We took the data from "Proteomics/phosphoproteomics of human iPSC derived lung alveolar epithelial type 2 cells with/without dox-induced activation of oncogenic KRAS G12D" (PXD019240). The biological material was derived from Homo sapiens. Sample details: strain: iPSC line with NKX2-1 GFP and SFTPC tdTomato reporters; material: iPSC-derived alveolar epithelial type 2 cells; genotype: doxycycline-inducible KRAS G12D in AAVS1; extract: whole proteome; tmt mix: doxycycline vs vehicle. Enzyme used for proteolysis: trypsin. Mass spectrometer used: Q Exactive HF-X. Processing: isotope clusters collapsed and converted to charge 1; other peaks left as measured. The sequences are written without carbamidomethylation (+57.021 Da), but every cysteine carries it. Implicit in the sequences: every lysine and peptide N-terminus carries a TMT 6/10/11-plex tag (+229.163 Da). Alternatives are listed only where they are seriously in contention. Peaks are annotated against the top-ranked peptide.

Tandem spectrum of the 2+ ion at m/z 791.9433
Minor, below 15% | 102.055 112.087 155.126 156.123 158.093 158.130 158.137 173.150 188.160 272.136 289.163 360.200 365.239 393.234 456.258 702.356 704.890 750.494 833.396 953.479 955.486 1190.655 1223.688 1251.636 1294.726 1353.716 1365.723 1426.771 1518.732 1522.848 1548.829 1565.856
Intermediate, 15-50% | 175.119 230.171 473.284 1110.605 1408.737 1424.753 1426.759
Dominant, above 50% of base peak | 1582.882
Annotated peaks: 175.12 (y1 +R) | 289.16 (y2 +N) | 360.20 (y3 +A) | 473.28 (y4 +I) | 702.36 (y7 +GGD) | 833.40 (y8 +M) | 1190.66 (y9 +K) | 393.23 (b1 +Y) | 750.49 (b2 +K) | 1110.61 (b6) | 1223.69 (b7 +I) | 1294.73 (b8 +A) | 704.89 (b9++ +N) | 158.09 (y1-NH3) | 272.14 (y2-NH3) | 456.26 (y4-NH3) | 365.24 (a1) | 1582.88 (p) | 112.09 (Imm-R-NH3) | 230.17 (whole tag)
Possible identities: {"YKMGGDIANR": "firm, 99%"}
Mods: only the fixed ones; Monoisotopic mass: 1581.8703 Da; Matched intensity: 66%; Bonds covered: 7 of 9; Protein: Proliferation-associated protein 2G4 (PA2G4, Q9UQ80); Protein's organism: Homo sapiens; Order not fixed by the main ion series: G4-D6